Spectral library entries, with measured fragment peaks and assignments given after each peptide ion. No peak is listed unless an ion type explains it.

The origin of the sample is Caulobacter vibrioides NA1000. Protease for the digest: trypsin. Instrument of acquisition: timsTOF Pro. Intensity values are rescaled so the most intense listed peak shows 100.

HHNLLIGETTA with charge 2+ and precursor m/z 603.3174
275.124	18	b(2)
300.155	9	internal IGE
371.155	25	b(3)-H2O
389.166	13	b(3)
401.201	7	internal IGET
460.201	8	y(5)-H2O
484.242	14	b(4)-H2O
502.251	47	b(4)
508.270	20	b(9)++
587.342	19	a(5)
591.297	12	y(6)
594.314	8	precursor-H2O++
615.335	100	b(5)
700.422	13	a(6)
728.420	64	b(6)
785.441	52	b(7)
914.483	53	b(8)
1015.534	19	b(9)
1098.568	41	b(10)-H2O
Conf.: 0.99

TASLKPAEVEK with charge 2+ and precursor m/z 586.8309
260.124	7	b(3)
355.198	5	b(4)-H2O
375.218	3	y(3)
392.212	3	y(7)-NH3++
397.210	4	internal PAEV
483.291	3	b(5)-H2O
527.298	3	y(10)-H2O++
536.311	4	y(10)++
575.312	4	y(5)
577.824	8	precursor-H2O++
672.356	31	y(6)
798.435	6	b(8)
800.452	16	y(7)
1000.576	27	y(9)
1026.532	4	b(10)
1172.653	100	precursor
Conf.: 0.99

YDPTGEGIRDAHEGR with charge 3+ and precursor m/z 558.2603
279.097	5	b(2)
385.170	1	internal PTGE
498.239	1	y(4)
505.762	3	y(9)++
569.282	7	y(5)
640.795	2	y(12)-NH3++
666.300	1	y(6)-H2O
684.305	1	y(6)
688.831	3	y(13)-H2O++
993.487	3	y(9)-NH3
1196.576	19	y(11)
1279.616	3	y(12)-H2O
1297.619	26	y(12)
1377.646	3	y(13)-NH3
1394.680	100	y(13)
1509.707	15	y(14)
Conf.: 0.99

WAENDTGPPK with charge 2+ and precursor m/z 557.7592
258.124	14	b(2)
341.221	46	y(3)
398.239	50	y(4)
499.285	33	y(5)
614.312	28	y(6)
710.337	19	y(7)-H2O
728.357	74	y(7)
839.377	20	y(8)-H2O
857.394	62	y(8)
928.435	100	y(9)
Conf.: 0.99